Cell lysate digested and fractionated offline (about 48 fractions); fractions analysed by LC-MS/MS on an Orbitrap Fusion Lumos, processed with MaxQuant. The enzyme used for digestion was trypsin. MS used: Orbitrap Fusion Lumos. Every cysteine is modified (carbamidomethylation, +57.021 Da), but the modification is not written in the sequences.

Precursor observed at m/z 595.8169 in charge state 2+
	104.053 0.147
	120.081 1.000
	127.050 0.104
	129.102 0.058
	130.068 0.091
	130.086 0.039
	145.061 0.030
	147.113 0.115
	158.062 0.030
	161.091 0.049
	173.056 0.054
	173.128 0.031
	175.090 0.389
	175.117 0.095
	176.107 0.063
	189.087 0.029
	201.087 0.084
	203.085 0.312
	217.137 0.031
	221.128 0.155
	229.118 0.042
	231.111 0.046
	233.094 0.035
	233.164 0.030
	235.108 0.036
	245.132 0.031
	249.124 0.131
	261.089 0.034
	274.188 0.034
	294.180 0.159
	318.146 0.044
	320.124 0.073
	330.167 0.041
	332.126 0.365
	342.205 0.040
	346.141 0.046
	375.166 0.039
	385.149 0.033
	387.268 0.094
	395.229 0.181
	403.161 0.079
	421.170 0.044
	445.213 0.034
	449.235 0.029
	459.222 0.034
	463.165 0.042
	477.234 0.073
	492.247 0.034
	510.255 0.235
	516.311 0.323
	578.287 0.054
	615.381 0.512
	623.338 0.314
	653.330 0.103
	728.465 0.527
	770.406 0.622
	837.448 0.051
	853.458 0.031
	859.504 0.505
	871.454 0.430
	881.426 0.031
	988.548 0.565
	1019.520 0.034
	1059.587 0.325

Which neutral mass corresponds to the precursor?
Multiplying (m/z − 1.00728) by 2 gives a neutral mass of 1189.619 Da.

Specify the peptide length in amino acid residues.
10 residues in total.

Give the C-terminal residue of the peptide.
That is arginine (R).

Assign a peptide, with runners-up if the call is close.
MAEMLVELVR
Match confidence: confident

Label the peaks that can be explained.
104.053: imm M | 175.090: a2 | 175.117: y1 | 201.087: int. AE | 203.085: b2 | 217.137: int. ML-CO | 229.118: int. VE | 233.094: int. EM-CO | 245.132: int. ML | 261.089: int. EM | 274.188: y2 | 332.126: b3 | 387.268: y3 | 445.213: int. AEML | 463.165: b4 | 516.311: y4 | 615.381: y5 | 728.465: y6 | 859.504: y7 | 988.548: y8 | 1059.587: y9